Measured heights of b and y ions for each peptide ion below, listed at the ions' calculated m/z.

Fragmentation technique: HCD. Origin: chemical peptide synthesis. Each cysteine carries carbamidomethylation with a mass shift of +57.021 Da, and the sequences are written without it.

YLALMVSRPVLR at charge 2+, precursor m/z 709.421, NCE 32
175.119=100.0 <y1>
277.155=76.6 <b2>
288.203=6.8 <y2>
348.192=80.3 <b3>
364.232=4.1 <y6++>
413.767=4.8 <y7++>
461.276=23.1 <b4>
484.324=47.2 <y4>
535.829=13.4 <y9++>
571.347=25.7 <y10++>
592.316=9.5 <b5>
627.889=15.1 <y11++>
640.425=4.6 <y5>
727.457=10.1 <y6>
826.526=6.8 <y7>
934.518=20.8 <b8>
957.566=14.3 <y8>
1070.650=9.6 <y9>
1130.639=6.2 <b10>
1141.687=9.8 <y10>
1243.723=56.0 <b11>

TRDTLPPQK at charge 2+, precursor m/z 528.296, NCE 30
147.113=22.9 <y1>
294.161=2.3 <b5++>
342.687=27.8 <b6++>
372.224=18.9 <y3>
373.183=2.6 <b3>
391.214=8.3 <b7++>
455.243=2.5 <b8++>
469.277=50.5 <y4>
474.231=7.9 <b4>
587.315=100.0 <b5>
684.367=9.4 <b6>
798.436=2.6 <y7>
909.479=32.4 <b8>

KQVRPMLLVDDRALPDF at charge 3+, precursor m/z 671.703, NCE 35
166.086=100.0 <y1>
257.161=4.6 <b2>
281.113=25.6 <y2>
356.229=3.6 <b3>
370.715=18.2 <b6++>
378.166=93.5 <y3>
427.257=47.9 <b7++>
483.799=28.8 <b8++>
491.250=4.1 <y4>
512.330=12.4 <b4>
533.334=4.1 <b9++>
590.847=6.5 <b10++>
718.388=25.1 <y6>
726.411=35.7 <b12++>
740.424=22.5 <b6>
761.930=43.2 <b13++>
818.472=99.6 <b14++>
829.440=8.3 <y14++>
833.415=40.1 <y7>
853.508=39.5 <b7>
878.974=35.7 <y15++>
924.512=77.7 <b16++>
943.004=50.5 <y16++>
948.442=58.7 <y8>
966.592=25.8 <b8>
1047.510=43.5 <y9>
1160.595=12.4 <y10>
1180.687=15.4 <b10>
1501.772=4.1 <y13>

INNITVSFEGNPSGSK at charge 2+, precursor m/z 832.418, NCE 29
147.113=2.3 <y1>
228.134=49.4 <b2>
234.145=1.9 <y2>
291.166=6.1 <y3>
342.177=88.1 <b3>
378.198=2.2 <y4>
455.261=15.5 <b4>
475.251=52.0 <y5>
556.309=6.0 <b5>
589.294=7.1 <y6>
646.315=26.0 <y7>
655.377=4.9 <b6>
742.409=1.0 <b7>
775.358=21.1 <y8>
922.427=25.6 <y9>
1009.458=100.0 <y10>
1108.527=39.9 <y11>
1209.575=91.4 <y12>
1322.659=8.8 <y13>
1436.702=6.6 <y14>

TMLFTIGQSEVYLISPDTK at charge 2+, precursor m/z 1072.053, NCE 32
233.095=74.1 <b2>
248.160=47.2 <y2>
346.180=36.5 <b3>
363.187=14.4 <y3>
460.240=59.5 <y4>
547.272=100.0 <y5>
660.356=32.7 <y6>
773.440=35.6 <y7>
936.504=14.2 <y8>
1035.572=17.8 <y9>
1251.647=22.0 <y11>
1379.705=21.7 <y12>
1436.727=59.7 <y13>